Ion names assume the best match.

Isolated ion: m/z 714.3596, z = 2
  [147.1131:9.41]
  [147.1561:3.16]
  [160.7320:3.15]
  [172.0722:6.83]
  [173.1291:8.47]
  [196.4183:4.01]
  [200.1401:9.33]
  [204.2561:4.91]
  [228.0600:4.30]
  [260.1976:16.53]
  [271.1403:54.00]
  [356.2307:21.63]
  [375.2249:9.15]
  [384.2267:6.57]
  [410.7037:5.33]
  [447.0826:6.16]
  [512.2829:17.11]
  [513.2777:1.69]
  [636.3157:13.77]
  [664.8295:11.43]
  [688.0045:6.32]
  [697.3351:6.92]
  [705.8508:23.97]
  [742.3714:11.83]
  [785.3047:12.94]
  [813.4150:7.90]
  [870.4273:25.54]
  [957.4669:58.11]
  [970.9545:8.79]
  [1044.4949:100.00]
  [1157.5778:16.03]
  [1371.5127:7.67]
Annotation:
y1	147.1131
int(GN)	172.0722
y2	260.1976
b3	271.1403
a4	356.2307
y3	375.2249
b4	384.2267
y4	512.2829
y12++	636.3157
y13++	664.8295
parent-NH3++	705.8508
y6	742.3714
y7	813.4150
y8	870.4273
y9	957.4669
y10	1044.4949
y11	1157.5778
Assignment: VGNLSSGATEHDIK
Posterior probability: 99%
Other possibilities: none found
Elemental formula: C59H98N18O23
Theoretical neutral mass: 1426.7052 Da
Mass error: -0.4 ppm
Bonds covered: 12 of 13
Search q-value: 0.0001
Measured neutral mass: 1426.705 Da
Residues the ladder does not order: T9-E10

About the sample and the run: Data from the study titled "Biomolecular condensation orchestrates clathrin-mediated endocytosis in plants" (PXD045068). The sample material stems from Arabidopsis thaliana. Experimental condition: strain: PSB-D; material: cell suspension culture. Proteolysis was carried out with trypsin. Instrument used: Q Exactive.